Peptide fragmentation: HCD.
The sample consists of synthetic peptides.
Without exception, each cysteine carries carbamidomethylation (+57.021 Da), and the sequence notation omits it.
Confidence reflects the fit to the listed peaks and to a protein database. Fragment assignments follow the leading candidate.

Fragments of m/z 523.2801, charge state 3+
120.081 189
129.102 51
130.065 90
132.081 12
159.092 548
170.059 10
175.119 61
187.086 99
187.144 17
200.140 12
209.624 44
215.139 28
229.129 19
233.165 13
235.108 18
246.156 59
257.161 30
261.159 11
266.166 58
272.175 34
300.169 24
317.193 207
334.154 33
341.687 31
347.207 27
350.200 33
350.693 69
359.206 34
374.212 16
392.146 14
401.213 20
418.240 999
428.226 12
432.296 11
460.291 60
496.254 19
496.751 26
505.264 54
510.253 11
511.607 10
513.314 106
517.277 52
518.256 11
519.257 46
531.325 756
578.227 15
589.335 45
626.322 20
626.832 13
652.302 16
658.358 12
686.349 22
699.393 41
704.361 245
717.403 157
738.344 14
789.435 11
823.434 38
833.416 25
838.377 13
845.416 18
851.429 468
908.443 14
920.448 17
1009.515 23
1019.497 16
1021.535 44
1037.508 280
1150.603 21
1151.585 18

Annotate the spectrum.
175.12 is y1, 246.16 is y2, 317.19 is y3, 418.24 is y4, 209.62 is y4²⁺, 531.33 is y5, 266.17 is y5²⁺, 717.40 is y6, 359.21 is y6²⁺, 200.14 is b2, 347.21 is b3, 460.29 is b4, 589.34 is b5, 704.36 is b6, 851.43 is b7, 1037.51 is b8, 519.26 is b8²⁺, 1150.60 is b9, 626.32 is b10²⁺, 229.13 is y2-NH3, 300.17 is y3-NH3, 401.21 is y4-NH3, 513.31 is y5-H2O, 257.16 is y5-H2O²⁺, 699.39 is y6-H2O, 350.20 is y6-H2O²⁺, 350.69 is y6-NH3²⁺, 686.35 is b6-H2O, 833.42 is b7-H2O, 1019.50 is b8-H2O, 510.25 is b8-H2O²⁺, 432.30 is a4, 823.43 is a7, 1009.52 is a8, 517.28 is p-H2O³⁺, 187.14 is LT-CO internal, 215.14 is LT internal, 233.17 is FI-CO internal, 261.16 is FI internal, 334.15 is FW internal, 392.15 is EDF internal, 578.23 is EDFW internal, 120.08 is immonium F, 159.09 is immonium W

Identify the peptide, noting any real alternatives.
KAFIEDFWLTAAR - secure

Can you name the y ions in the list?
y1, y2, y3, y4, y5 and y6.

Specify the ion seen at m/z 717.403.
The annotation at m/z 717.403 is y6, which stands for the last 6 residues (WLTAAR), charge 1+.